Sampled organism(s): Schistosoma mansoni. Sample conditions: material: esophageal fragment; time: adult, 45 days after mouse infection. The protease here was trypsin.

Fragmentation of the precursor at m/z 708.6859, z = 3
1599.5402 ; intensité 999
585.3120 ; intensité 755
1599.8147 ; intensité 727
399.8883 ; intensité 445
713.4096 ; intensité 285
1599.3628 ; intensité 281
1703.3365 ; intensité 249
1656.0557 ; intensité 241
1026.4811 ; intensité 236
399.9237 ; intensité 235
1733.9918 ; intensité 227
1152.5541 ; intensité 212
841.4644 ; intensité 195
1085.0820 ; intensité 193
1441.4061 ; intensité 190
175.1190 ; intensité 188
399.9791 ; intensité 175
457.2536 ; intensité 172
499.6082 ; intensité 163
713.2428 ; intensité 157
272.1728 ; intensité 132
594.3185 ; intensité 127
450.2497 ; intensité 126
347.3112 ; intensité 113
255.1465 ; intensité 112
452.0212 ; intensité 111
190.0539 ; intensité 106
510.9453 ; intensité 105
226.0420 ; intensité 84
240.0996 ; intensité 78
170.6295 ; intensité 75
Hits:
* [Acetyl]-ADTRPAEKDEQQKQNAPR (0.90)
Mods: acetylation on the N-terminus; Backbone bonds with an ion: 7 of 17; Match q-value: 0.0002; Order not shown by the fragments: A1-D9, E10-Q11, N15-A16
Peak labels:
mz,ion
585.3120,y5
713.4096,y6
1026.4811,b9
841.4644,y7
175.1190,y1
457.2536,y4
272.1728,y2
255.1465,y2-NH3